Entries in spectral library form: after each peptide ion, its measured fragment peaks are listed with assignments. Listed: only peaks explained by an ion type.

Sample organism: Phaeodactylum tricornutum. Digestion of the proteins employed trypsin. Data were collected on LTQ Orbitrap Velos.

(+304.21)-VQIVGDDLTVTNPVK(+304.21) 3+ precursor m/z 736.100
<pre>
169.133 [64] [int(PV-CO)]
173.129 [50] [int(TV-CO)]
183.113 [41] [int(TV-H2O)]
197.128 [61] [int(PV)]
201.123 [100] [int(TV)]
216.098 [62] [int(TN)]
288.082 [73] [int(GDD)]
324.221 [319] [y_3 2+]
381.243 [35] [y_4 2+]
387.151 [87] [int(VGDD)]
404.277 [200] [b_1]
451.315 [425] [y_1]
532.335 [237] [b_2]
550.383 [168] [y_2]
629.427 [33] [y_3-H2O]
645.420 [405] [b_3]
647.436 [999] [y_3]
744.489 [347] [b_4]
761.478 [256] [y_4]
801.511 [64] [b_5]
862.525 [247] [y_5]
916.536 [143] [b_6]
961.592 [48] [y_6]
1031.563 [509] [b_7]
1062.644 [45] [y_7]
1144.647 [232] [b_8]
1227.684 [283] [b_9-H2O]
1245.695 [175] [b_9]
1326.761 [35] [b_10-H2O]
1344.749 [30] [b_10]
1427.807 [31] [b_11-H2O]
</pre>
Confidence: firm, 99%

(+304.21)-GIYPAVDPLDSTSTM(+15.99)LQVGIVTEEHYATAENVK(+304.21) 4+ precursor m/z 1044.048
<pre>
326.171 [208] [int(DPL)]
383.191 [113] [int(PAVD)]
441.198 [106] [int(DPLD)]
451.316 [209] [y_1]
475.311 [114] [b_2]
638.375 [471] [b_3]
793.461 [61] [y_4]
806.463 [172] [b_5]
848.421 [79] [y_12 2+]
905.538 [460] [b_6]
974.504 [72] [y_15-NH3 2+]
983.007 [474] [y_15 2+]
1019.553 [66] [y_7-NH3]
1020.564 [999] [b_7]
1024.034 [64] [y_16-NH3 2+]
1032.554 [224] [y_16 2+]
1051.877 [106] [y_26 3+]
1088.070 [111] [y_17-NH3 2+]
1096.587 [180] [y_17 2+]
1097.079 [273] [y_17 2+ isotope]
1153.123 [250] [y_18 2+]
1226.627 [102] [y_19 2+]
1230.710 [121] [b_9]
1233.621 [80] [y_31 3+]
1277.158 [109] [y_20 2+]
1320.674 [129] [y_21 2+]
1321.178 [231] [y_21 2+ isotope]
1345.712 [83] [b_10]
1414.720 [187] [y_23 2+]
1472.255 [109] [y_24 2+]
1577.787 [70] [y_11-NH3]
</pre>
Confidence: firm, 99%

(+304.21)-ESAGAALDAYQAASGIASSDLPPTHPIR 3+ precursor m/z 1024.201
<pre>
101.071 [115] [imm Q]
136.076 [675] [imm Y]
175.119 [122] [y_1]
200.103 [80] [int(QA)]
229.118 [76] [int(LD)]
258.143 [44] [int(SGI)]
271.139 [52] [int(QAA)]
292.128 [250] [int(YQ)]
300.156 [144] [int(ALD)]
363.165 [115] [int(AYQ)]
385.256 [390] [y_3]
409.237 [465] [y_7 2+]
433.215 [36] [int(PPTH)]
434.253 [206] [b_1]
521.281 [53] [b_2]
522.316 [114] [y_4]
592.321 [120] [b_3]
645.842 [43] [y_12 2+]
649.342 [99] [b_4]
720.381 [260] [b_5]
791.417 [505] [b_6]
817.467 [999] [y_7]
904.499 [291] [b_7]
930.552 [452] [y_8]
1019.527 [493] [b_8]
1045.573 [123] [y_9]
1090.564 [931] [b_9]
1132.611 [206] [y_10]
1219.639 [467] [y_11]
1225.636 [56] [a_10]
1253.624 [463] [b_10]
1290.679 [741] [y_12]
1381.688 [197] [b_11]
1403.756 [102] [y_13]
1452.723 [119] [b_12]
1460.791 [320] [y_14]
1523.769 [82] [b_13]
1547.818 [350] [y_15]
1618.854 [201] [y_16]
1689.878 [121] [y_17]
</pre>
Confidence: firm, 99%

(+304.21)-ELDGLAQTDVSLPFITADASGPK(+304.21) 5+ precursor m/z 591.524
<pre>
200.103 [81] [int(AQ)]
217.133 [88] [int(PF-CO)]
245.128 [144] [int(PF)]
274.688 [999] [y_2 2+]
288.119 [111] [int(TAD)]
303.198 [301] [y_3 2+]
358.212 [107] [int(LPF)]
434.251 [230] [b_1]
451.315 [560] [y_1]
459.261 [55] [int(PFIT)]
516.786 [49] [y_8-H2O 2+]
530.294 [49] [int(PFITA)]
547.336 [62] [b_2]
548.367 [502] [y_2]
605.391 [363] [y_3]
645.325 [168] [int(PFITAD)]
662.364 [93] [b_3]
692.421 [252] [y_4]
704.391 [149] [y_11 2+]
719.382 [516] [b_4]
763.455 [83] [y_5]
832.470 [414] [b_5]
878.483 [125] [y_6]
903.502 [276] [b_6]
949.524 [59] [y_7]
1031.570 [114] [b_7]
1050.569 [113] [y_8]
1247.637 [70] [b_9]
</pre>
Confidence: firm, 99%